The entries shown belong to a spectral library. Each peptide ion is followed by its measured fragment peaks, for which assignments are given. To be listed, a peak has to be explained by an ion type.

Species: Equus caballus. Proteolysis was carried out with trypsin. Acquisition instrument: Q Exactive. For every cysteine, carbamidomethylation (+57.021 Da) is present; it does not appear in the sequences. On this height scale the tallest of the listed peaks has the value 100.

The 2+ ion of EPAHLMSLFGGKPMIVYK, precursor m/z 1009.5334
  417.188:100 b4-H2O
  530.272:69 b5-H2O
  342.185:64 int(PMI)
  750.422:59 y6
  310.176:37 y2
  661.313:34 b6-H2O
  147.113:32 y1
  409.244:29 y3
  548.282:29 b5
  435.199:26 b4
  136.076:25 immonium Y
  441.253:25 int(PMIV)
  861.425:20 b8-H2O
  130.087:16 y1-NH3
  522.328:15 y4
  1339.739:15 y12
  679.323:15 b6
  992.558:14 y9
  520.289:14 a5
  322.187:13 int(AHL)
  332.161:12 int(LMS)
  748.343:12 b7-H2O
  243.146:10 int(GGK)
  306.157:10 int(PAH)
  199.108:7 a2
How sure: near certain